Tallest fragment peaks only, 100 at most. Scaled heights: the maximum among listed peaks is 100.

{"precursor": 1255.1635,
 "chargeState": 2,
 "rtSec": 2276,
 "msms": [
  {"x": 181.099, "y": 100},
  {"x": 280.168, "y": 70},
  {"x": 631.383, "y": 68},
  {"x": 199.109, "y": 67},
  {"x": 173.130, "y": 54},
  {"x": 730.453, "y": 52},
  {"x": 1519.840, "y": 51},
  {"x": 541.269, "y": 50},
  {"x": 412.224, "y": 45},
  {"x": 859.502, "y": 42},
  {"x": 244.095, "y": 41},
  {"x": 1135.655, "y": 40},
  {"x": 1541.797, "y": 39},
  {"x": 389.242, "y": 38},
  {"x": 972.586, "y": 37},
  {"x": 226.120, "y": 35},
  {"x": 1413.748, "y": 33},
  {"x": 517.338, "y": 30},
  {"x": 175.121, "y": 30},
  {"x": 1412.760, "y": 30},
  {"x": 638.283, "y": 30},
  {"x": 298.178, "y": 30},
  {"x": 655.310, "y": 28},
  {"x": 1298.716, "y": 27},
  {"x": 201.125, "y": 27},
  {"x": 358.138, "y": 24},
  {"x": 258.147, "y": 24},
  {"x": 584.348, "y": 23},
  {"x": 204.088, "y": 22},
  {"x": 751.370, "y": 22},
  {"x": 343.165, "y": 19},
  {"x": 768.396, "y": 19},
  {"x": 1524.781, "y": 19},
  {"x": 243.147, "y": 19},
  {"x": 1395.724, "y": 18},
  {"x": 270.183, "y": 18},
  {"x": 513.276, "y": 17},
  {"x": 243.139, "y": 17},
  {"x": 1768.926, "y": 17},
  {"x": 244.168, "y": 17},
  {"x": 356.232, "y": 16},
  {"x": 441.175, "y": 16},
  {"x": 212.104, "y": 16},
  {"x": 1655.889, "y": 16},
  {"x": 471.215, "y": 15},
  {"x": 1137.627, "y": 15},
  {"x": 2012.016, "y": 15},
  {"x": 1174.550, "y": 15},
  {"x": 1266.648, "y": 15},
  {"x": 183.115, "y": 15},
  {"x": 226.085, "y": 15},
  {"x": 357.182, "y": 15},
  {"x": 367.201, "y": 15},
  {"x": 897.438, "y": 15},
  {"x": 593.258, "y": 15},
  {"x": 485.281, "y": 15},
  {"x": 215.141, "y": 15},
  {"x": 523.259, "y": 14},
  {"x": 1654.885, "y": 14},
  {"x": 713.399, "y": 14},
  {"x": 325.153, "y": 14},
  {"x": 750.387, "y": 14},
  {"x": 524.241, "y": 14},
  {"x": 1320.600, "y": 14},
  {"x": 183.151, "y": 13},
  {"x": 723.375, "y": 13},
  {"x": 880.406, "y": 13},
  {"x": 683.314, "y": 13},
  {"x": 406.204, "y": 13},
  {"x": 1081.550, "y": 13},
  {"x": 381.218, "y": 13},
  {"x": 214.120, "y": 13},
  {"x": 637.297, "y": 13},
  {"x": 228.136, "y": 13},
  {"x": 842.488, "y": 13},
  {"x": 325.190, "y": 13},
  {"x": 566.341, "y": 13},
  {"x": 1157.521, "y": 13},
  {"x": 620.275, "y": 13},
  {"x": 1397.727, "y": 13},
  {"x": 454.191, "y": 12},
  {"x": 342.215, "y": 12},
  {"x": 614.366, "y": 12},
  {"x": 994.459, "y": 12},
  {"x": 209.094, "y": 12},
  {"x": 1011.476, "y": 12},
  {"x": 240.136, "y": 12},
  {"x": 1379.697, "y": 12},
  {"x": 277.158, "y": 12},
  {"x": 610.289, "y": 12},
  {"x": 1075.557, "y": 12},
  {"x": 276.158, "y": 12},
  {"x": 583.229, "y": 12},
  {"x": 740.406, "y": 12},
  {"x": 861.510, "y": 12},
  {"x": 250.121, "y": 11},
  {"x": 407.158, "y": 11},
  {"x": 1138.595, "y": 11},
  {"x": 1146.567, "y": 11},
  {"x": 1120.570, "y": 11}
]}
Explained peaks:
| m/z | ion |
|---|---|
| 276.158 | y2 +EK |
| 389.242 | y3 +L |
| 517.338 | y4 +K |
| 631.383 | y5 +N |
| 730.453 | y6 +V |
| 859.502 | y7 +E |
| 972.586 | y8 +L |
| 1135.655 | y9 +Y |
| 1298.716 | y10 +Y |
| 1412.760 | y11 +N |
| 1541.797 | y12 +E |
| 1654.885 | y13 +L |
| 1768.926 | y14 +N |
| 2012.016 | y16 +NE |
| 201.125 | b2 +SI |
| 298.178 | b3 +P |
| 258.147 | y2-H2O |
| 614.366 | y5-NH3 |
| 1395.724 | y11-NH3 |
| 1524.781 | y12-NH3 |
| 183.115 | b2-H2O |
| 280.168 | b3-H2O |
| 381.218 | b4-H2O |
| 723.375 | b7-H2O |
| 173.130 | a2 |
| 270.183 | a3 |
| 325.153 | VNE-H2O internal |
| 342.215 | VNK internal |
| 343.165 | VNE internal |
| 356.232 | NKL internal |
| 357.182 | ENL internal |
| 358.138 | NEN internal |
| 406.204 | YLE internal |
| 407.158 | ENY internal |
| 412.224 | PTVN internal |
| 541.269 | PTVNE internal |
| 655.310 | PTVNEN internal |
| 1655.889 | y13 M+1 |
Leading candidate: SIPTVNENLENYYLEVNKLEK, very strong
Backbone bonds with an ion: 16 of 20 | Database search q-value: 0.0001 | From protein: Lumican (Lum, P51886) | Residues: 268-288 | Species: Rattus norvegicus | Observed mass: 2508.312 Da | Residues the ladder does not order: S1-I2, T4-V5, N6-E7, E20-K21

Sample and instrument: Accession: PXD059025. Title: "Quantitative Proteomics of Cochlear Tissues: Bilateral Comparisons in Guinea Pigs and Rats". The study's record names Rattus norvegicus and Cavia porcellus. Sample details: run type: fraction series; material: cochlea (whole tissue); health: healthy; extract: SDS-PAGE in-gel trypsin digest; fraction: gel slice 4. Proteins were cut into peptides with trypsin. Spectra were acquired by HCD fragmentation; the instrument was Q Exactive.